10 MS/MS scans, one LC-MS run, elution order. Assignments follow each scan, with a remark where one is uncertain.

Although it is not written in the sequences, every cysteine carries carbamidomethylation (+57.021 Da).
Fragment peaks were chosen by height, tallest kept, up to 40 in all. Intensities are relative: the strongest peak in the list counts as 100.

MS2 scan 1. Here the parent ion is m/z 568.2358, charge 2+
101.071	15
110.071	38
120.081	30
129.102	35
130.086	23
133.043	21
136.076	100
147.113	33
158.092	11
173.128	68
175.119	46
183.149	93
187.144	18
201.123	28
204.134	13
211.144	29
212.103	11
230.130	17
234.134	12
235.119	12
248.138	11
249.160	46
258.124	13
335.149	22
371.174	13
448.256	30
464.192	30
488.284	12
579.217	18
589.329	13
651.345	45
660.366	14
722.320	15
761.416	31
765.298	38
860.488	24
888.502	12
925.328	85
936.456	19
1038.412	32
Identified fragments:
175.119 → y1 +R
335.149 → y2 +C
464.192 → y3 +E
579.217 → y4 +D
765.298 → y5 +W
925.328 → y6 +C
1038.412 → y7 +L
211.144 → b2 +PL
371.174 → b3 +C
158.092 → y1-17
183.149 → a2
133.043 → imm. C(cam)
Ranking: {"PLCWDECR": "very high"}
PTMs: only the fixed ones | Molecular formula: C47H70N14O15S2 | Explained intensity: 37% | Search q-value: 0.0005 | Order not fixed by the main ion series: none

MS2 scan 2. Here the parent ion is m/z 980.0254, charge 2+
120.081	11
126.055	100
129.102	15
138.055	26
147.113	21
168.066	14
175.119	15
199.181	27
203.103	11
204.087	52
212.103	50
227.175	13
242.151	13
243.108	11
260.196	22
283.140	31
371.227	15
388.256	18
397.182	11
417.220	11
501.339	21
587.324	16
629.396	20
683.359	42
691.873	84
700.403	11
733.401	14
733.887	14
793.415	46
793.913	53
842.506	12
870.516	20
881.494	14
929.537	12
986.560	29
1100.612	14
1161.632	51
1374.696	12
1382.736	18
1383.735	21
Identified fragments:
175.119 → y1 +R
417.220 → y3 +NQ
587.324 → y5 +AV
700.403 → y6 +L
870.516 → y8 +GL
Ranking: {"NLRNM[Oxidation]SNQLGLLAVNQR with an M+2 precursor": "high"}
PTMs: oxidation on M5 | Molecular formula: C80H141N29O26S | Explained intensity: 7% | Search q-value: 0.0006 | Order not fixed by the main ion series: N1-L9, G10-L11, A13-V14, N15-Q16

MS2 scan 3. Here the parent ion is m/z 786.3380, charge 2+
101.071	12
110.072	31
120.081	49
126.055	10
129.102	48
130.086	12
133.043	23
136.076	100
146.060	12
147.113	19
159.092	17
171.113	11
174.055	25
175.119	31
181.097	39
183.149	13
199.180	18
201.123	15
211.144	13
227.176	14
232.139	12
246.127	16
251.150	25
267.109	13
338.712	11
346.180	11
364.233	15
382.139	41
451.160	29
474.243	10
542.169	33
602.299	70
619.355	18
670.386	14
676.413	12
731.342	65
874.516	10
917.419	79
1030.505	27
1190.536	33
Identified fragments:
175.119 → y1 +R
232.139 → y2 +G
346.180 → y3 +N
474.243 → y4 +Q
602.299 → y6 +GA
731.342 → y7 +E
917.419 → y8 +W
1030.505 → y9 +L
1190.536 → y10 +C
382.139 → b2 +YW[Dioxidation]
542.169 → b3 +C
101.071 → imm. Q
133.043 → imm. C(cam)
136.076 → imm. Y
159.092 → imm. W
Ranking: {"YW[Dioxidation]CLWEGAQNGR": "high"}
PTMs: dioxidation on W2 | Molecular formula: C69H94N20O21S | Explained intensity: 53% | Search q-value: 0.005 | Order not fixed by the main ion series: Y1-W2, G7-A8

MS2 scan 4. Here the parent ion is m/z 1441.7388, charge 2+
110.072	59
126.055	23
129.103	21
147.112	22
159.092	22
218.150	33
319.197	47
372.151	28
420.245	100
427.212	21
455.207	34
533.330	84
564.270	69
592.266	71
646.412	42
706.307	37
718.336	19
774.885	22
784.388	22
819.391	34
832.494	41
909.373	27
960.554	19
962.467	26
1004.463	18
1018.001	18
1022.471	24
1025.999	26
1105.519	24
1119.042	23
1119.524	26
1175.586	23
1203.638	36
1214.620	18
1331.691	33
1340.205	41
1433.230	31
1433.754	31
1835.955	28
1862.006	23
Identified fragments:
147.112 → y1 +K
218.150 → y2 +A
319.197 → y3 +T
420.245 → y4 +T
533.330 → y5 +L
646.412 → y6 +L
832.494 → y7 +W
960.554 → y8 +Q
1203.638 → y10 +NE
1862.006 → y15
455.207 → b4
592.266 → b5 +H
706.307 → b6 +N
819.391 → b7 +L
1025.999 → b17^2
1119.042 → b18^2 +W
1175.586 → b19^2 +L
129.103 → y1-18
1004.463 → b9-17
718.336 → b12-18^2
774.885 → b13-18^2
427.212 → a4
564.270 → a5
1433.230 → parent-17^2
372.151 → int NEQ
110.072 → imm. H
159.092 → imm. W
Ranking: {"MVSHHNLTTGAT[HexNAc]LINEQWLLTTAK": "low", "MVSHHN[HexNAc]LTTGATLINEQWLLTTAK": "very low", "MVSHHNLT[HexNAc]TGATLINEQWLLTTAK": "very low", "MVSHHNLTTGATLIN[HexNAc]EQWLLTTAK": "very low"}

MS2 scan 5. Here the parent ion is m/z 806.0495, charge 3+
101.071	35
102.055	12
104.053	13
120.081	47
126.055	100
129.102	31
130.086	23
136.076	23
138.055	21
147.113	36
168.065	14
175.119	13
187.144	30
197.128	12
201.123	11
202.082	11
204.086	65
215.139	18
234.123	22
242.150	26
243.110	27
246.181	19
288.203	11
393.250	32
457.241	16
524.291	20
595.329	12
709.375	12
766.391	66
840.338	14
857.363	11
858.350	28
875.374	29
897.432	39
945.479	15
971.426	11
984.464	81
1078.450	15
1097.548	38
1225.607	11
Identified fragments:
147.113 → y1 +K
246.181 → y2 +V
393.250 → y3 +F
197.128 → y3^2
524.291 → y4 +M
595.329 → y5 +A
709.375 → y6 +N
766.391 → y7 +G
897.432 → y8 +M
984.464 → y9 +S
1097.548 → y10 +L
1225.607 → y11 +Q
215.139 → b2 +TL
457.241 → b4 +NQ
1078.450 → b8
129.102 → y1-18
130.086 → y1-17
187.144 → a2
201.123 → int LS
242.150 → int LQ
243.110 → int NQ
101.071 → imm. Q
102.055 → imm. E
104.053 → imm. M
120.081 → imm. F
Ranking: {"TLNQSS[HexNAc]DELQLSMGNAMFVK": "very low", "TLNQS[HexNAc]SDELQLSMGNAMFVK": "very low", "TLN[HexNAc]QSSDELQLSMGNAMFVK": "very low"}

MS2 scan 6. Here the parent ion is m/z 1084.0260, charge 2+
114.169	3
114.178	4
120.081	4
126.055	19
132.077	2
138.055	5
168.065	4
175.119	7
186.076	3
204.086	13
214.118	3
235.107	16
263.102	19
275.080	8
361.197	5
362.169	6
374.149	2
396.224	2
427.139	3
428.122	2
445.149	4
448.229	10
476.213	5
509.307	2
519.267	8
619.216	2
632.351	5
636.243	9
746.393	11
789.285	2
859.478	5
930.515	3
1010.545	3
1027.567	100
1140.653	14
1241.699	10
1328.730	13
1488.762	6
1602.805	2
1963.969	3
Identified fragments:
175.119 → y1 +R
361.197 → y2 +W
448.229 → y3 +S
519.267 → y4 +A
632.351 → y5 +L
746.393 → y6 +N
859.478 → y7 +L
930.515 → y8 +A
1027.567 → y9 +P
1140.653 → y10 +L
1241.699 → y11 +T
1328.730 → y12 +S
1488.762 → y13 +C
263.102 → b2 +DF
362.169 → b3 +V
1010.545 → y9-17
235.107 → a2
396.224 → int PALN
509.307 → int PALNL
120.081 → imm. F
Ranking: {"DFVN[HexNAc]CSTLPALNLASWR": "low", "DFVNCS[HexNAc]TLPALNLASWR": "very low"}

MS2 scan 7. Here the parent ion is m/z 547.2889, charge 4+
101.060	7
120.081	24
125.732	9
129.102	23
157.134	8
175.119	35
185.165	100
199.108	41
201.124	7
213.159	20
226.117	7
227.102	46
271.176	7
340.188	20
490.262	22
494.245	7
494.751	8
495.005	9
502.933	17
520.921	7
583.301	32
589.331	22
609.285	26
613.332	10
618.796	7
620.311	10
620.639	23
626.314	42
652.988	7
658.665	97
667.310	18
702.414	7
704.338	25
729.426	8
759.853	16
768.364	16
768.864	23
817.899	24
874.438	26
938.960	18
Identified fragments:
175.119 → y1 +R
618.796 → y10^2
704.338 → y12^2 +GN
768.364 → y13^2 +Q
817.899 → y14^2 +V
874.438 → y15^2 +L
938.960 → y16^2 +E
494.245 → y17^4 +P
213.159 → b2 +VL
271.176 → y2-17
667.310 → y11-17^2
759.853 → y13-17^2
185.165 → a2
768.864 → y13^2+i
Ranking: {"VLPELVQGNVCPLVNEVLR + a calcium ion in place of two protons (+37.947 Da) (site open)": "low"}

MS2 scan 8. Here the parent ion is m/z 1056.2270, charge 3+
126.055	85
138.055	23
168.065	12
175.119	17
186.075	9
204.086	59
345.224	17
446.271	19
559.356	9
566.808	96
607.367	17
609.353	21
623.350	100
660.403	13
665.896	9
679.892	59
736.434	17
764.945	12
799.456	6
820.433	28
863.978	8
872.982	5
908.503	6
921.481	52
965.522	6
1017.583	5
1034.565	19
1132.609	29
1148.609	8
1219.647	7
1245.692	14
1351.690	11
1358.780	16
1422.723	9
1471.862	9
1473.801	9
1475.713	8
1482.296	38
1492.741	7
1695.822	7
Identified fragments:
175.119 → y1 +R
345.224 → y3 +GL
446.271 → y4 +T
559.356 → y5 +L
660.403 → y6 +T
820.433 → y7 +C
921.481 → y8 +T
1034.565 → y9 +L
1351.690 → y10 +N[HexNAc]
1422.723 → y11 +A
1695.822 → y14 +GSE
607.367 → b5
1017.583 → b9
1132.609 → b10 +D
566.808 → b10^2
1245.692 → b11 +L
623.350 → b11^2
1358.780 → b12 +L
679.892 → b12^2
1471.862 → b13 +L
736.434 → b13^2
764.945 → b14^2 +G
872.982 → b16^2 +SE
908.503 → b17^2 +A
799.456 → b15-18^2
863.978 → b16-18^2
Ranking: {"LSLHRPALEDLLLGSEAN[HexNAc]LTCTLTGLR": "high"}
PTMs: an N-acetylhexosamine on N18 | Molecular formula: C136H232N38O46S | Explained intensity: 67% | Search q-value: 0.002 | Order not fixed by the main ion series: L1-R5, P6-E9, S15-E16, G25-L26

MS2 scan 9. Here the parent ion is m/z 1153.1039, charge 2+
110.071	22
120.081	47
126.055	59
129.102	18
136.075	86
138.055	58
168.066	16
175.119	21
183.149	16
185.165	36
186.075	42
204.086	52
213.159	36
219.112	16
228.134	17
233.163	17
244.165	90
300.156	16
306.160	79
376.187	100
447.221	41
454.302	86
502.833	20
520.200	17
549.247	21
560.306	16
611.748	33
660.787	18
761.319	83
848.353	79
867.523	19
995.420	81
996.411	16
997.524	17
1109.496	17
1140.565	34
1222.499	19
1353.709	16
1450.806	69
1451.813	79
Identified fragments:
244.165 → y2 +PK
454.302 → y4 +PL
867.523 → y9
1450.806 → y15
376.187 → b3 +IFD
560.306 → b5 +LA
129.102 → y1-18
233.163 → a2
300.156 → int DLA
447.221 → int FDLA
120.081 → imm. F
1451.813 → y15+i
Ranking: {"IFDLAFM[Oxidation]PAMNAVLGSGVPLPK with an M+1 precursor": "moderate", "IFDLAFM[Oxidation]PAMN[Deamidated]AVLGSGVPLPK": "very low"}

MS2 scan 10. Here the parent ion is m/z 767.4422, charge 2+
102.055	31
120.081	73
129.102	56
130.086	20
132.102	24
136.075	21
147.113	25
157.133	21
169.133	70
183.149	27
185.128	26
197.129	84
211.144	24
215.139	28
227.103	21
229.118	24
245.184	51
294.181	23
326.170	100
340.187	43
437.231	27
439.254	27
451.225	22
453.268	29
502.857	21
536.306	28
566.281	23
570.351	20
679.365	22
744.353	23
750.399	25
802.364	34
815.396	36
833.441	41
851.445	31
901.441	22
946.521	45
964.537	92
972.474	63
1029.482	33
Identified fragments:
132.102 → y1 +L
245.184 → y2 +L
570.351 → y5 +PVE
750.399 → b7
851.445 → b8 +T
964.537 → b9 +L
833.441 → b8-18
946.521 → b9-18
326.170 → int PVE
340.187 → int EPL
439.254 → int LPVE
453.268 → int PLEL
566.281 → int PEPLE
679.365 → int PEPLEL
102.055 → imm. E
Ranking: {"APEPLELTLPVELL": "high"}
PTMs: none | Molecular formula: C72H120N14O22 | Explained intensity: 41% | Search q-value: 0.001 | Order not fixed by the main ion series: A1-L7, P10-E12

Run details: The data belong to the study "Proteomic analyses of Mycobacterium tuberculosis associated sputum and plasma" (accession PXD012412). The study's record names Mycobacterium tuberculosis and Homo sapiens. Sample details: extract: FASP tryptic digest. The sample was digested using trypsin. Setup: Q Exactive, HCD.